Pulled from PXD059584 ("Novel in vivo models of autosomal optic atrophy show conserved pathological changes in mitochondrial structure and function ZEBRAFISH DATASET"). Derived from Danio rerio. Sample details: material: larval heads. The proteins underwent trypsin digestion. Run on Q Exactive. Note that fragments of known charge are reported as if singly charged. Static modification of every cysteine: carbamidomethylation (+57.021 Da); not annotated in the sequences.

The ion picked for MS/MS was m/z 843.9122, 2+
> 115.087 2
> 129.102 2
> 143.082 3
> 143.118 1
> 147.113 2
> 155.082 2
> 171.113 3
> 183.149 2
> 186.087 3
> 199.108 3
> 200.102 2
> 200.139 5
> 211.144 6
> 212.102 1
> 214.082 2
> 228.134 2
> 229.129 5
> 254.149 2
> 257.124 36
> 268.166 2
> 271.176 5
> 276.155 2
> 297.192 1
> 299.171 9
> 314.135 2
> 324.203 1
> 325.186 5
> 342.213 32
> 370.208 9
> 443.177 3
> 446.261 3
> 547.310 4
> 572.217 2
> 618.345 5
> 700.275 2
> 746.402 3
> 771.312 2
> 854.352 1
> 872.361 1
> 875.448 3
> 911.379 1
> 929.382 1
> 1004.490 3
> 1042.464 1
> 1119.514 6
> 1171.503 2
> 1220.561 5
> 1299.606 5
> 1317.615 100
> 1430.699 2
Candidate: AAGGIPTDEEQATGLEK (prob. 99%)
Formula: C70H115N19O29 | Theoretical neutral mass: 1685.8108 Da | Precursor error: -0.6 ppm | Backbone bonds with an ion: 14 of 16 | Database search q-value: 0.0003 | Organism: Danio rerio | Precursor neutral mass: 1685.810 Da | Cleavage: one end was not made by the enzyme
Peaks accounted for:
115.09  a2
129.10  y1-H2O
143.08  b2
143.12  internal GI-CO
147.11  y1
171.11  internal GI
183.15  internal IP-CO
186.09  internal AGG
199.11  internal PT
200.10  b3
211.14  internal IP
228.13  internal GGI
229.13  a4
257.12  b4
268.17  internal GIP
276.16  y2
299.17  internal AGGI
314.14  internal PTD
325.19  internal GGIP
342.21  a5
370.21  b5
443.18  internal PTDE
446.26  y4
547.31  y5
572.22  internal PTDEE
618.35  y6
700.28  internal PTDEEQ
746.40  y7
875.45  y8
1004.49  y9
1119.51  y10
1220.56  y11
1299.61  y12-H2O
1317.62  y12
1430.70  y13